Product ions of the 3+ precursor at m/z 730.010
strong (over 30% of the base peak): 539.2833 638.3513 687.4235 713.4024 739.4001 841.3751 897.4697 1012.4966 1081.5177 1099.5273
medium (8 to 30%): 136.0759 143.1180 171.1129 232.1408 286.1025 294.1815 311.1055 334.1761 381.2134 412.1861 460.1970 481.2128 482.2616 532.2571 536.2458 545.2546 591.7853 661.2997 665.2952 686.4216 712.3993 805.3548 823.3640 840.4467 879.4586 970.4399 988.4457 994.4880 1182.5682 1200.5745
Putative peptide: VAYM[Oxidation]TTSAFTSDGTTVGTSFK
P(correct): 99%
Modifications: oxidation on M4; Monoisotopic mass: 2187.0042 Da; Explained intensity: 80%; Cleavages seen: 15 of 20; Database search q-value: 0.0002; Protein match: Conserved domain protein (cbdbA1368, A0A916NZY3); Residues: 812-832; Precursor neutral mass: 2187.008 Da
Fragment assignments: 136.0759 imm(Y), 143.1180 a2, 171.1129 b2, 294.1815 y2, 311.1055 int YM[Oxidation], 334.1761 b3, 381.2134 y3, 481.2128 b4, 482.2616 y4, 539.2833 y5, 591.7853 y12-H2O++, 638.3513 y6, 665.2952 b6-H2O, 739.4001 y7, 823.3640 b8-H2O, 840.4467 y8, 841.3751 b8, 879.4586 y9-H2O, 897.4697 y9, 970.4399 b9-H2O, 988.4457 b9, 994.4880 y10-H2O, 1012.4966 y10, 1081.5177 y11-H2O, 1099.5273 y11, 1182.5682 y12-H2O, 1200.5745 y12

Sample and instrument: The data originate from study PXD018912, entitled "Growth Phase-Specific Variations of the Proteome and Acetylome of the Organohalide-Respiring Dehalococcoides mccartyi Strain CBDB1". Derived from Dehalococcoides mccartyi CBDB1. Sample conditions: strain: CBDB1; material: cells; medium: carbonate-buffered synthetic medium with acetate, hydrogen and 1,2,3-trichlorobenzene. The peptides come from proteins digested with trypsin.